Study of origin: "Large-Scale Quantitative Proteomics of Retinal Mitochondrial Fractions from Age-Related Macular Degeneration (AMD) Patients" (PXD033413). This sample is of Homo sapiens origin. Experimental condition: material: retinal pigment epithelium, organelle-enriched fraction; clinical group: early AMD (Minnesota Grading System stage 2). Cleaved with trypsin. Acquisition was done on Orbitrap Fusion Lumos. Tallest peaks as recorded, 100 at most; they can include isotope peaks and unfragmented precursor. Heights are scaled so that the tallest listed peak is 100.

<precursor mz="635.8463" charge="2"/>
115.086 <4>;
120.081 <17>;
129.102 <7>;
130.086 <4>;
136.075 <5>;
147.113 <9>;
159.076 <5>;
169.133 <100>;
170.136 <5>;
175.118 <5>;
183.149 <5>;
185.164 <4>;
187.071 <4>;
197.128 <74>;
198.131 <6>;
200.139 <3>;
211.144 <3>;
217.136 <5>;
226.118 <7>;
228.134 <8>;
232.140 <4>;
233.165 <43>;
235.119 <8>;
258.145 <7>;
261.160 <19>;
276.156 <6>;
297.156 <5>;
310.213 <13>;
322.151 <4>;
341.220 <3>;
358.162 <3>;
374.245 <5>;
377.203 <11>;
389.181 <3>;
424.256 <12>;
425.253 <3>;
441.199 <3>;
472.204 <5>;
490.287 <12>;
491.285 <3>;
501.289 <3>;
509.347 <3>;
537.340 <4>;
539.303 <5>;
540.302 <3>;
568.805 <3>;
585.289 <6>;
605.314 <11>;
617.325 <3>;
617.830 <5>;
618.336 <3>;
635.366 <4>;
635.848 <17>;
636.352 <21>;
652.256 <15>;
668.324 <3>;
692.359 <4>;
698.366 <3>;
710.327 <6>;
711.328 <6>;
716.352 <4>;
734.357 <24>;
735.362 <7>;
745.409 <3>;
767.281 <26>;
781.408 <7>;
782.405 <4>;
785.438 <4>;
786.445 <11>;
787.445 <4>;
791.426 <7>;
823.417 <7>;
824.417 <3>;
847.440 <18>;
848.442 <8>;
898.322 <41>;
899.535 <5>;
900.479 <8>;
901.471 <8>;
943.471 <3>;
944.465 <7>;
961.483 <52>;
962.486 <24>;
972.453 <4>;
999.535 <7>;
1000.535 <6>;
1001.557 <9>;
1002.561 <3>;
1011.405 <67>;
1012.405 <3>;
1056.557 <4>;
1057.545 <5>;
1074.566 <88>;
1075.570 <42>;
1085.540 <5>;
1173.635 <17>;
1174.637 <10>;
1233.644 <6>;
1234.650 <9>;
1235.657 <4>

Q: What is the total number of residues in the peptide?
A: Residues: 11.

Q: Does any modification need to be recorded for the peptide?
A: No reportable modification.

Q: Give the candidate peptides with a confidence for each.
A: PVINIEDLTEK [confident]

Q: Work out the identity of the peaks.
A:
- 147.113: y1
- 276.156: y2
- 377.203: y3
- 490.287: y4
- 605.314: y5
- 734.357: y6
- 847.440: y7
- 961.483: y8
- 1074.566: y9
- 1173.635: y10
- 197.128: b2
- 310.213: b3
- 424.256: b4
- 537.340: b5
- 781.408: b7
- 129.102: y1-H2O
- 130.086: y1-NH3
- 258.145: y2-H2O
- 716.352: y6-H2O
- 943.471: y8-H2O
- 944.465: y8-NH3
- 1056.557: y9-H2O
- 1057.545: y9-NH3
- 169.133: a2
- 509.347: a5
- 635.848: precursor^2
- 200.139: IN-CO internal
- 228.134: IN internal
- 341.220: INI internal
- 358.162: IED internal
- 472.204: NIED internal
- 170.136: a2 iso1
- 198.131: b2 iso1
- 636.352: precursor^2 iso1
- 735.362: y6 iso1
- 782.405: b7 iso1
- 848.442: y7 iso1
- 962.486: y8 iso1
- 1075.570: y9 iso1
- 1174.637: y10 iso1
Looks chimeric with: FILMDC(cam)MEGR, 2+, precursor 636.28. Ions: y1 175.118, y2 232.140, b2 261.160, b3 374.245, y5 652.256, y6 767.281, y7 898.322, y8 1011.405